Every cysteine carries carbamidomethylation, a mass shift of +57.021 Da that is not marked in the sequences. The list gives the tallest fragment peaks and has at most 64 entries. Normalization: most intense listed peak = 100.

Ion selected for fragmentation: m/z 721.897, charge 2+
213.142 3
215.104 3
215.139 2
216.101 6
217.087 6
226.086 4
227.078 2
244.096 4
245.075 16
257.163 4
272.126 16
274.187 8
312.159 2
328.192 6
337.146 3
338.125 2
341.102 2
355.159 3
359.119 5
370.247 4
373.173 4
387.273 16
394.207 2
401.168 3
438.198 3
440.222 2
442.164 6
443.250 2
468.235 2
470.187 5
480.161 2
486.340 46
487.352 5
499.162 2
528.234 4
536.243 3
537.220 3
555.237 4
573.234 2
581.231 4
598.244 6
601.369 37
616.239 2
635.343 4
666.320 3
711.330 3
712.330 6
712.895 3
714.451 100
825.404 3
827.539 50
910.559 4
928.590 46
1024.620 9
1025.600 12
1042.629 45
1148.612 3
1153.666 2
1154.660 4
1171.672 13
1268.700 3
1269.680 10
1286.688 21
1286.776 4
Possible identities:
#1 GVDENTIIDVLVR: 99%
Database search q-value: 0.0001; Precursor neutral mass: 1441.779 Da
Peak annotations: 215.104 is internal-VD, 215.139 is internal-TI, 216.101 is internal-NT, 257.163 is y(2)-NH3, 272.126 is b(3), 274.187 is y(2), 359.119 is internal-DEN, 370.247 is y(3)-NH3, 373.173 is a(4), 387.273 is y(3), 401.168 is b(4), 443.250 is internal-TIID, 486.340 is y(4), 598.244 is b(6)-H2O, 601.369 is y(5), 635.343 is y(11)-NH3++, 711.330 is b(7)-H2O, 712.895 is prec-H2O++, 714.451 is y(6), 825.404 is b(8)-NH3, 827.539 is y(7), 928.590 is y(8), 1024.620 is y(9)-H2O, 1025.600 is y(9)-NH3, 1042.629 is y(9), 1153.666 is y(10)-H2O, 1171.672 is y(10), 1268.700 is y(11)-H2O, 1269.680 is y(11)-NH3, 1286.688 is y(11)

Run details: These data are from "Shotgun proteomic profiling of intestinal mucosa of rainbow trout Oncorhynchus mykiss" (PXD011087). Organism of origin: Oncorhynchus mykiss. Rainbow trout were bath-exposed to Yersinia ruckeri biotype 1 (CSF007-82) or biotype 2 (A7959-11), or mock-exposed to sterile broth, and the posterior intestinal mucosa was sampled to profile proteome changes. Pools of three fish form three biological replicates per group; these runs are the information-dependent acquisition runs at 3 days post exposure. Conditions of this sample: material: posterior intestinal mucosa; treatment: mock exposure (sterile tryptic soya broth); time: 3 days post exposure; extract: FASP tryptic digest. Digestion was done with trypsin. Measurements were performed with TripleTOF 5600 as the instrument.